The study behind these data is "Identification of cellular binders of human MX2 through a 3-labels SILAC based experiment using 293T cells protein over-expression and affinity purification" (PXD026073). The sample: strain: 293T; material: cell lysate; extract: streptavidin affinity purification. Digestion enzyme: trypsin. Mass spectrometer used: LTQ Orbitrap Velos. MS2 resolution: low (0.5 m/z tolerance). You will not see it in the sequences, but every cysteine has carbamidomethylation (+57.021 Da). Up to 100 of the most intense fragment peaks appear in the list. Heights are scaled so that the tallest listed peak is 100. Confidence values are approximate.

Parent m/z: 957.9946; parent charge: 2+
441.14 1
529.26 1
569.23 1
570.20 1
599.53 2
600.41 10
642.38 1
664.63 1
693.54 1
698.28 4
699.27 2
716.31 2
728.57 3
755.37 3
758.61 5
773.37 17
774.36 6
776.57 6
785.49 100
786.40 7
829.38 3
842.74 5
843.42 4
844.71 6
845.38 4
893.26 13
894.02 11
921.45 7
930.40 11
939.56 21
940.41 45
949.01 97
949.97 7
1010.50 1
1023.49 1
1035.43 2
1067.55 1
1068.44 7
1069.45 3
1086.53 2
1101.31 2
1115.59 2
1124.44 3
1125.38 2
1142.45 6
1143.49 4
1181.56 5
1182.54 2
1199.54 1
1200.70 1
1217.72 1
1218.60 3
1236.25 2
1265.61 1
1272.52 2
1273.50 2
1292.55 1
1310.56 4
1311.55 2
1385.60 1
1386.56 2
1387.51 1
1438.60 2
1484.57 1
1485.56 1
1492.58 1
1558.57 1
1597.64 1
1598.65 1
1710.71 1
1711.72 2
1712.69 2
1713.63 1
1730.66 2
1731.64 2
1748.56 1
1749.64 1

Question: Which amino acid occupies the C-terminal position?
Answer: R = arginine.

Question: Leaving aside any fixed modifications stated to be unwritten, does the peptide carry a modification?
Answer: Yep: a heavy SILAC label on R9 and a heavy SILAC label on R16.

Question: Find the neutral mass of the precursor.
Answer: Taking the proton mass 1.00728 off the m/z and then multiplying by 2 gives 1913.975 Da.

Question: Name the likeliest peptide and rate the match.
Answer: ETDLQELFR[Label:13C(6)15N(4)]PFGSISR[Label:13C(6)15N(4)]
Posterior probability: 99%

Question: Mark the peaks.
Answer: 600.41 y10^2 | 698.28 b6-18 | 755.37 y7-18 | 773.37 y7 | 774.36 y7+i | 776.57 y13-18^2 | 785.49 y13^2 | 829.38 b7 | 893.26 y15^2 | 921.45 y8-18 | 939.56 y8 | 949.01 prec-18^2 | 1068.44 y9-18 | 1124.44 b9-18 | 1125.38 b9-18+i | 1142.45 b9 | 1143.49 b9+i | 1181.56 y10-18 | 1310.56 y11-18 | 1311.55 y11-18+i | 1712.69 b15-18 | 1713.63 b15-18+i | 1730.66 b15 | 1731.64 b15+i